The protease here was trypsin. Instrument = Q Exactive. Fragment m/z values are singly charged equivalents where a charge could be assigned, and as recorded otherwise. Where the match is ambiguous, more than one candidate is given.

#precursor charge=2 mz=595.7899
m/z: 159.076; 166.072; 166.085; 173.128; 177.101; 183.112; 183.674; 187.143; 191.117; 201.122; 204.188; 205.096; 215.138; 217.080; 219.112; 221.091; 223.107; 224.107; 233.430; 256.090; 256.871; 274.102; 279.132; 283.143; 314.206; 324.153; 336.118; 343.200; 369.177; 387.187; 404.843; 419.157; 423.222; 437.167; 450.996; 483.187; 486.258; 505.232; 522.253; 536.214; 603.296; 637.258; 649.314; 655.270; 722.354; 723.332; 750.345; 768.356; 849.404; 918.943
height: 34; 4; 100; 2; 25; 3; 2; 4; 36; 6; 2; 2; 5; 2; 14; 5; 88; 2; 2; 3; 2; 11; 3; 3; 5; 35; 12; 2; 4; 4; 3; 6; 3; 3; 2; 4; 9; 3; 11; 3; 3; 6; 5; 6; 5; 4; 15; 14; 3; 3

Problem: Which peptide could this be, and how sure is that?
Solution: {"AFYGDTLVTGF": "99%"}

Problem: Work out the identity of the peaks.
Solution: 159.076 [internal-TG]; 166.085 [y1]; 173.128 [internal-VT-CO]; 183.112 [internal-VT-H2O]; 187.143 [internal-TL-CO]; 191.117 [a2]; 201.122 [internal-VT]; 205.096 [y2-H2O]; 215.138 [internal-TL]; 217.080 [internal-DT]; 219.112 [b2]; 221.091 [internal-YG]; 223.107 [y2]; 256.090 [internal-GDT-H2O]; 274.102 [internal-GDT]; 314.206 [internal-TLV]; 324.153 [y3]; 336.118 [internal-YGD]; 387.187 [internal-GDTL]; 423.222 [y4]; 437.167 [internal-YGDT]; 483.187 [internal-FYGD]; 536.214 [b5-H2O]; 637.258 [b6-H2O]; 655.270 [b6]; 750.345 [b7-H2O]; 768.356 [b7]; 849.404 [b8-H2O]